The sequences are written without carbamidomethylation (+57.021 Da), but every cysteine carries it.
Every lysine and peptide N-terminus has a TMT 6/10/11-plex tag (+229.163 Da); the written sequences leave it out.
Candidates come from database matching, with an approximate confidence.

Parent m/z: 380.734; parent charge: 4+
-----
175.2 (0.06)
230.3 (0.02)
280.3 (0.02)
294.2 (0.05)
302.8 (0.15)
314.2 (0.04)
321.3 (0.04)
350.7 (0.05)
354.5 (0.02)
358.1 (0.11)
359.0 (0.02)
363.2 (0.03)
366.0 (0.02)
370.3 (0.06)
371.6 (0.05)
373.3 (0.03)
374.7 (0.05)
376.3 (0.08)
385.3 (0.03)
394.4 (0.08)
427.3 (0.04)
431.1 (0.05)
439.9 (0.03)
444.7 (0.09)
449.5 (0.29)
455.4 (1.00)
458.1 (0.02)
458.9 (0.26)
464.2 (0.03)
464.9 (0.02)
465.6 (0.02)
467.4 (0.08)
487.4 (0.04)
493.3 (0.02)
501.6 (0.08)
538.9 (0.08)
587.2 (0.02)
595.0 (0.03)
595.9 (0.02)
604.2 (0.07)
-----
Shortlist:
1) KLSECLRR: 0.99
Calculated monoisotopic mass: 1518.9070 Da
Share of listed intensity explained: 17%
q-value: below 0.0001
Precursor neutral mass: 1518.907 Da
What each peak is:
- y1, 175.2
- y4^2, 302.8
- b7^3, 449.5
- y7^2, 467.4

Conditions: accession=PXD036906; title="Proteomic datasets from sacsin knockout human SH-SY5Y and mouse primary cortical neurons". The sample under study is from Mus musculus. Cleavage enzyme: trypsin. Ion dissociation was performed by CID. Fragment masses are of low resolution, good to about 0.5 m/z.